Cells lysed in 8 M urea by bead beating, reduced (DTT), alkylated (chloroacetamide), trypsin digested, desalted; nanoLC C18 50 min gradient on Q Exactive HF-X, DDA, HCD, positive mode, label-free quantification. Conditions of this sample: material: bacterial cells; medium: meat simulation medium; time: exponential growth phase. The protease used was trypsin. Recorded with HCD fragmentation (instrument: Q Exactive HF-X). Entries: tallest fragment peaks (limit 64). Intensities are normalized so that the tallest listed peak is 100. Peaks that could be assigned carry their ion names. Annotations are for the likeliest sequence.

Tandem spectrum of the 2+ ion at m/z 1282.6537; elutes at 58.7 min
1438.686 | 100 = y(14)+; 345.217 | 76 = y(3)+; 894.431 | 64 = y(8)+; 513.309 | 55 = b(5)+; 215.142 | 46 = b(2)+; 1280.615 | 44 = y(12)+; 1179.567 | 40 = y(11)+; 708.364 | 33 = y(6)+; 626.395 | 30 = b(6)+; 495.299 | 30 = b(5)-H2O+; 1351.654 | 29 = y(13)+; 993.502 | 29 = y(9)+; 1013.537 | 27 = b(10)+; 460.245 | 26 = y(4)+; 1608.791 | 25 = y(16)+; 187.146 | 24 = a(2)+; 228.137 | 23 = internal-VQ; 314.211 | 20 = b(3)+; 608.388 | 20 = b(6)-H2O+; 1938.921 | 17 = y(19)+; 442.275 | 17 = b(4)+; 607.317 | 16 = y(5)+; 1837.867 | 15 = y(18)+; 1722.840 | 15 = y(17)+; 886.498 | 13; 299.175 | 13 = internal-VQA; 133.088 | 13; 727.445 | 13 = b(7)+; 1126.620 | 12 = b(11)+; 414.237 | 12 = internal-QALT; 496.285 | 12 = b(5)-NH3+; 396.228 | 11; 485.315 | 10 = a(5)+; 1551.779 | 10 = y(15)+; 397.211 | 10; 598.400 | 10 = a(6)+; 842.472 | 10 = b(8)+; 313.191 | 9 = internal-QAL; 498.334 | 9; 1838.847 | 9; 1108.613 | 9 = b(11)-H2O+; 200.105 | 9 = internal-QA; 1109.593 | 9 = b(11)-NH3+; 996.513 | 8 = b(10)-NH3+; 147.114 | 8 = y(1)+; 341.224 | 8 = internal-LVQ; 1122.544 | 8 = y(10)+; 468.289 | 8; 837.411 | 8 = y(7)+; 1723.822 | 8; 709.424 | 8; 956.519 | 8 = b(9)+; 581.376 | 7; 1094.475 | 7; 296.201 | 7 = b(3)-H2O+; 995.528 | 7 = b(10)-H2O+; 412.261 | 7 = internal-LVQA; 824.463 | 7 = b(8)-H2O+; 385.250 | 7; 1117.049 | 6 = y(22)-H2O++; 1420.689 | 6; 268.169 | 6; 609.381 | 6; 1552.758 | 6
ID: TLVQALTDNGISATGEVGETFDPTK 99%
Modifications: none
Formula: C110H178N28O42
Theoretical neutral mass: 2563.2653 Da
Precursor error: +10.7 ppm
Share of listed intensity explained: 89%
Cleavages seen: 22 of 24
Measured neutral mass: 2563.293 Da
Order not fixed by the main ion series: T1-L2, P23-T24